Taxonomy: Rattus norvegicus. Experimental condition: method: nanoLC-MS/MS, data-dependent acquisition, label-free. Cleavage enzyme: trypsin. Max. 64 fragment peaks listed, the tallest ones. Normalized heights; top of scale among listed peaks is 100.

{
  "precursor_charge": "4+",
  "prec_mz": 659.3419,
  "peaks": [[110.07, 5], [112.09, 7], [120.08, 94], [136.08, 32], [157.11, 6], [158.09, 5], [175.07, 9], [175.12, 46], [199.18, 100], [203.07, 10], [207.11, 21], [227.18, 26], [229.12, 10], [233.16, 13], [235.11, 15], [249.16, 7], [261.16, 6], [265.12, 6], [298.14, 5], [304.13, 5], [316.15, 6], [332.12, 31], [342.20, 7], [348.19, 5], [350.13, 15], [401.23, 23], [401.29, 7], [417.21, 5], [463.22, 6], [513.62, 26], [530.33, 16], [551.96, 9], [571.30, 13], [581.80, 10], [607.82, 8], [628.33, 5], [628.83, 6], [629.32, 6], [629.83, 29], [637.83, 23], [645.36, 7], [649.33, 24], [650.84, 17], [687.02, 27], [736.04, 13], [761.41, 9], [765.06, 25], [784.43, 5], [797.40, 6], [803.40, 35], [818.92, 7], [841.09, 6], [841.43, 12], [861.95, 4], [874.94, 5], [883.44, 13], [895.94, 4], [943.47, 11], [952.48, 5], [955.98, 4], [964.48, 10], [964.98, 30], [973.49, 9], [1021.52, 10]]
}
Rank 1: LLDSFIYEDQIRPQDRDELLR
Match probability: 0.99
PTMs: none
Molecular formula: C116H184N32O38
Theoretical neutral mass: 2633.3449 Da
Precursor mass error: -2.4 ppm
Bond coverage: 14 of 20
From protein: Band 3 anion transport protein (Slc4a1, P23562)
Organism: Rattus norvegicus
Order not fixed by the main ion series: Y7-E8, Q10-R12, P13-D15
Peak identities:
* 112.09 = immonium R-NH3
* 120.08 = immonium F
* 136.08 = immonium Y
* 157.11 = y1-H2O
* 158.09 = y1-NH3
* 175.07 = int(DS-CO)
* 175.12 = y1
* 199.18 = a2
* 203.07 = int(DS)
* 207.11 = int(SF-CO)
* 227.18 = b2
* 229.12 = int(LD)
* 233.16 = int(FI-CO)
* 235.11 = int(SF)
* 261.16 = int(FI)
* 298.14 = int(LDS-H2O)
* 316.15 = int(LDS)
* 332.12 = int(DSF-H2O)
* 342.20 = b3
* 348.19 = int(SFI)
* 350.13 = int(DSF)
* 401.23 = y6^2
* 401.29 = y3
* 463.22 = int(LDSF)
* 513.62 = y12^3
* 530.33 = y4
* 551.96 = y13^3
* 571.30 = y9^2
* 628.33 = y5-NH3
* 645.36 = y5
* 649.33 = y15^3
* 687.02 = y16^3
* 736.04 = y17^3
* 761.41 = y12-NH3^2
* 765.06 = y18^3
* 784.43 = y6-NH3
* 803.40 = y19^3
* 818.92 = y13-NH3^2
* 841.09 = y20^3
* 841.43 = y20^3+i
* 883.44 = y14-NH3^2
* 964.48 = y15-H2O^2
* 964.98 = y15-NH3^2
* 973.49 = y15^2
* 1021.52 = y16-NH3^2